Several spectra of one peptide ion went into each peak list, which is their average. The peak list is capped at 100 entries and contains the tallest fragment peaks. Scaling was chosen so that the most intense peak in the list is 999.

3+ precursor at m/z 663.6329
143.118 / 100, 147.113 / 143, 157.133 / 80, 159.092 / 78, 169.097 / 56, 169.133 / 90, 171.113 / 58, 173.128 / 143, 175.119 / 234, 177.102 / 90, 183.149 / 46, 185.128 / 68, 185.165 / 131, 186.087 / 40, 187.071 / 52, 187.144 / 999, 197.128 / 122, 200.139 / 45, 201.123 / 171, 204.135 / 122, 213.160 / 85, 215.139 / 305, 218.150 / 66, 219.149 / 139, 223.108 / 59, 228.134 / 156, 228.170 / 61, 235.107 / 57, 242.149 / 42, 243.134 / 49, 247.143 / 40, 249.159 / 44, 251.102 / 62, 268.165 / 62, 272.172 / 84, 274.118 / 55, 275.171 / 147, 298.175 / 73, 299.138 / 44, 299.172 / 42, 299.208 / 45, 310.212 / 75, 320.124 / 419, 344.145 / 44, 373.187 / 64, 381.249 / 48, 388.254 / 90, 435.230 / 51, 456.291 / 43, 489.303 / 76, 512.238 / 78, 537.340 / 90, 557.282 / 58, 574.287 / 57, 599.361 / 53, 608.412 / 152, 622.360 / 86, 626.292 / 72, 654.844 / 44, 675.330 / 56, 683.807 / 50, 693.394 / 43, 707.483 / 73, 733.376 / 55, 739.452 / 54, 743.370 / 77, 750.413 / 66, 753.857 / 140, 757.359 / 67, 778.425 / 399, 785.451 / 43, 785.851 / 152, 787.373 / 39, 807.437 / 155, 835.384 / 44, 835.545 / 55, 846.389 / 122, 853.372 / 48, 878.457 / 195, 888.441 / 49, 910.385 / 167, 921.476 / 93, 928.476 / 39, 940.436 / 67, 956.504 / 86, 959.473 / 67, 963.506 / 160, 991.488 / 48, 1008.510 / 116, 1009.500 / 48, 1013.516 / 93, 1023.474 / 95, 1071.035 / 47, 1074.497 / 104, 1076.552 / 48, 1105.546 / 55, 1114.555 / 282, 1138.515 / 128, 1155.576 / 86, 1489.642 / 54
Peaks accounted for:
175.119 y1
853.372 y6
910.385 y7
1023.474 y8
512.238 y8^2
626.292 y10^2
683.807 y11^2
785.851 y13^2
835.384 y14^2
320.124 b3
675.330 y5-64
846.389 y7-64
959.473 y8-64
1074.497 y9-64
753.857 y13-64^2
Best hit: GDFVGFDIDLGNEM[Oxidation]C[Carbamidomethyl]KR (high, 99%)
Mods: oxidation on M14 and carbamidomethylation on C15
Calculated mass: 1987.8768 Da
Matched intensity: 18%
Bond coverage: 8 of 16

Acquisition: Origin (species): Escherichia coli. Fragmentation type: HCD.